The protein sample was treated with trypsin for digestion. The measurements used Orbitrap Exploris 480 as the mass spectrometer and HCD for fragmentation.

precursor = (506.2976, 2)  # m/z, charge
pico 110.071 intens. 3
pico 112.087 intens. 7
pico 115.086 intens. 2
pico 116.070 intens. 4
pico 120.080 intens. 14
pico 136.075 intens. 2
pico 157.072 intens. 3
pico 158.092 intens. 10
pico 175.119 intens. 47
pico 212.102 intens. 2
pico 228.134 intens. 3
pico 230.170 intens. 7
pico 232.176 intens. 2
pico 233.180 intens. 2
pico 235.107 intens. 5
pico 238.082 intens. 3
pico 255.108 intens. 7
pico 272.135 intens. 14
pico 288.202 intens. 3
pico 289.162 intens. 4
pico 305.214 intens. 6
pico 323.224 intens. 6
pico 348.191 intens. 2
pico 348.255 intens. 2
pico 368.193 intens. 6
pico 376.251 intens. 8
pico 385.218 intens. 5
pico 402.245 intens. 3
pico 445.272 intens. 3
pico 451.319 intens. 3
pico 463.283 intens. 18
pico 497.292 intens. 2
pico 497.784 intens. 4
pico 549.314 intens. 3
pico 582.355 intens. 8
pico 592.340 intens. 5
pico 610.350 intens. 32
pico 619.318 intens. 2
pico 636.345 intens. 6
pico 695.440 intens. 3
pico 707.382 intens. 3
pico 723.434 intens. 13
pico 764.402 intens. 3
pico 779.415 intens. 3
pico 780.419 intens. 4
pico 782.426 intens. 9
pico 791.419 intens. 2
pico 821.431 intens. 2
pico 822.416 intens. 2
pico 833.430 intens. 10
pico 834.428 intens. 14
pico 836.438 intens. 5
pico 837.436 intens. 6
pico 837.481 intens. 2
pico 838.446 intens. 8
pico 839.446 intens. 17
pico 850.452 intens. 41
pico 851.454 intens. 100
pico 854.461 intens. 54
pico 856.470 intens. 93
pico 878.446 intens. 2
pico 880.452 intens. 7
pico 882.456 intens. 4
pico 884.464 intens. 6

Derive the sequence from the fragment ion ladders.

Precursor (2+) at m/z 506.2976: neutral mass 1010.581 Da.

y ions: C-terminus first, starting mass water plus a proton (19.018):
y1 175.119: +156.101 = R
y? 289.162: +114.043 = possibly N, or G + G
y? 402.245: +113.083 = L/I
y? 549.314: +147.069 = F
y? 636.345: +87.031 = S
From the last y ion to the intact peptide (MH+): 375.24 = A with the terminal +304.21

b ladder (N-terminus first), start = proton (1.007):
b1 376.251: +375.244 = A with the terminal +304.21
b2 463.283: +87.032 = S
b3 610.350: +147.067 = F
b4 723.434: +113.084 = L/I
b? 837.481: +114.047 = possibly N, or G + G
Remainder from the last b ion to MH+ minus water: 156.10 = R

That gives (+304.21)-ASFL[114.047 Da]R; these steps do not settle the rest. Leu and Ile weigh the same, so both are written L.

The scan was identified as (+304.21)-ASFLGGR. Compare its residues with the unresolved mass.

The gap of 114.047 is GG, calculated 114.043.
Total: 1010.583 Da calculated, 1010.581 Da from the precursor.

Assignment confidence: fairly high
Fragment assignments: immonium R-NH3 (112.087); immonium F (120.080); y1-NH3 (158.092); y1 (175.119); LGG internal (228.134); y3-NH3 (272.135); y3 (289.162); tag ion (305.214); SFL internal (348.191); a1 (348.255); b1 (376.251); y4-NH3 (385.218); y4 (402.245); b2-H2O (445.272); b2 (463.283); precursor-H2O²⁺ (497.292); precursor-NH3²⁺ (497.784); y5 (549.314); a3 (582.355); b3-H2O (592.340); b3 (610.350); y6-NH3 (619.318); y6 (636.345); a4 (695.440); b4 (723.434); b6 (837.481)